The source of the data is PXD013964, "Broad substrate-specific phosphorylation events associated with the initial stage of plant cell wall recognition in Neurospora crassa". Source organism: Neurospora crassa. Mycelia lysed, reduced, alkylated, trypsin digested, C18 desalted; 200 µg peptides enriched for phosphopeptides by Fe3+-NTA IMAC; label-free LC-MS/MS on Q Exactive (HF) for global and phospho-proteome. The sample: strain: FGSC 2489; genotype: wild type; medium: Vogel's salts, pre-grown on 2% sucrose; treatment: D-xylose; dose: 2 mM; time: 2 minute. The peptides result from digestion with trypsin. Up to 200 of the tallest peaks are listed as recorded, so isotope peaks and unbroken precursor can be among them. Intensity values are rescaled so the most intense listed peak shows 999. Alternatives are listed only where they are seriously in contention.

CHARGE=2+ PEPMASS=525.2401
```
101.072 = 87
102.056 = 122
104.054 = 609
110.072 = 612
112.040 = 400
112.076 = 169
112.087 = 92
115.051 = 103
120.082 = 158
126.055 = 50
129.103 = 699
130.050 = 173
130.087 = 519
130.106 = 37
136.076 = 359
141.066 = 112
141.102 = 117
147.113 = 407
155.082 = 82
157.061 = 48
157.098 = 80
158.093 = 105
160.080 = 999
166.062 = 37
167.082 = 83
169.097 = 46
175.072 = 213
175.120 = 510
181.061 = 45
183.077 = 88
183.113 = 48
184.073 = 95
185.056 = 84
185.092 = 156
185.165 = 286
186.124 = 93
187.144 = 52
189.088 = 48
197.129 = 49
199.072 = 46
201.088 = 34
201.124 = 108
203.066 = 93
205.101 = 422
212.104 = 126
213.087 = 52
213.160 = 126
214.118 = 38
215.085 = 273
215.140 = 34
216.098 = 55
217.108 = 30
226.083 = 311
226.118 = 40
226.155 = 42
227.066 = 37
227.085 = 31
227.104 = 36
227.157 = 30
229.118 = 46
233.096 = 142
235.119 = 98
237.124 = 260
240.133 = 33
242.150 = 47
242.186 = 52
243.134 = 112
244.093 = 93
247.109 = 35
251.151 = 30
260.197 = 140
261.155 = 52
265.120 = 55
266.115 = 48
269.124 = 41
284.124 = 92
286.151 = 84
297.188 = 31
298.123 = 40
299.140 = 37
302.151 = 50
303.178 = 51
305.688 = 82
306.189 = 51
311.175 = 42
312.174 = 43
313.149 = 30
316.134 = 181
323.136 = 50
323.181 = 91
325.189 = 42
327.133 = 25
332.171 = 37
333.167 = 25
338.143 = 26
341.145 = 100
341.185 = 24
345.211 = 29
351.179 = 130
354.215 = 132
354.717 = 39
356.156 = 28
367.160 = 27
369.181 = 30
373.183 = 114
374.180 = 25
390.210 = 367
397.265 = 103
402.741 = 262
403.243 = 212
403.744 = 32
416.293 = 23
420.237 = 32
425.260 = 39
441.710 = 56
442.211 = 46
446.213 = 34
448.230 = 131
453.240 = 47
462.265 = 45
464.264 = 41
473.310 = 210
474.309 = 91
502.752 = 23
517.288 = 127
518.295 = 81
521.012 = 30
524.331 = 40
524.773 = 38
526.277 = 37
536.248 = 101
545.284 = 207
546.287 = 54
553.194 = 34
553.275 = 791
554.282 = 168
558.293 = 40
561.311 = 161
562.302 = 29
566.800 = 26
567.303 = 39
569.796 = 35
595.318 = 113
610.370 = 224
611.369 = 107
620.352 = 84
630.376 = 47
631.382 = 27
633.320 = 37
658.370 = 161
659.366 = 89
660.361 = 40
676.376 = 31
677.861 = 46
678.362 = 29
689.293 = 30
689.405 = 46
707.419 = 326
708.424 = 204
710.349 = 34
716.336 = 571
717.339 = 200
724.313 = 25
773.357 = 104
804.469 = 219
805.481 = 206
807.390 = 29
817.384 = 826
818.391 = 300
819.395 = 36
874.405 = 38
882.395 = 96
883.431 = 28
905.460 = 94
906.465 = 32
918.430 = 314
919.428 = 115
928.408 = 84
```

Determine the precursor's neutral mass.
From (m/z − 1.00728) × 2 we get 1048.466 Da.

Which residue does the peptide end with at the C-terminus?
Arginine (R).

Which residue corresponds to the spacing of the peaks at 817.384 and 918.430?
The difference is 101.046, which corresponds to threonine (T), residue mass 101.048.

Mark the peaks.
y1 +R = 175.120; y2 +Q = 303.178; y3 +S = 390.210; y4 +Y = 553.275; y5 +Y = 716.336; y6 +T = 817.384; y7 +T = 918.430; b2 +MT = 233.096; y1-NH3 = 158.093; y2-NH3 = 286.151; y3-NH3 = 373.183; y4-NH3 = 536.248; b2-H2O = 215.085; b3-H2O = 316.134; a2 = 205.101; imm Q = 101.072; imm M = 104.054; imm R-NH3 = 112.087; imm Y = 136.076; y4 isotope = 554.282; y5 isotope = 717.339; y6 isotope = 818.391; y6 2nd isotope = 819.395; y7 isotope = 919.428

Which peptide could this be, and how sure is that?
MTTYYSQR
Certainty: secure

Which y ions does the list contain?
y1, y2, y3, y4, y5, y6 and y7.